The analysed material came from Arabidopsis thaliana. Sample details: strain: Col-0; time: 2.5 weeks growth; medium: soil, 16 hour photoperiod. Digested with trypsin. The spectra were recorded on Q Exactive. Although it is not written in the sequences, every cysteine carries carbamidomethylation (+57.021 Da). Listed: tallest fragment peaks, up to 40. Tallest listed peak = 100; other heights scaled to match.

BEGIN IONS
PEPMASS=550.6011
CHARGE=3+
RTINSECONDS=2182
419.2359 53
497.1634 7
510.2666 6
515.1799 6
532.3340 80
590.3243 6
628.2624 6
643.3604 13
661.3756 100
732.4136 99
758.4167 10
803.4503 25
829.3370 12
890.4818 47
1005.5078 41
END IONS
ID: GSDSANLDSAAEIMIR
Confidence: 0.90
Modified residues: none
Formula: C66H112N20O27S
Calculated monoisotopic mass: 1648.7726 Da
Error: +5.3 ppm
Share of listed intensity explained: 84%
Neutral mass: 1648.781 Da
Annotated peaks: 515.1799 b6-NH3; 532.3340 y4; 628.2624 b7-NH3; 643.3604 y5-H2O; 661.3756 y5; 732.4136 y6; 803.4503 y7; 829.3370 b9-H2O; 890.4818 y8; 1005.5078 y9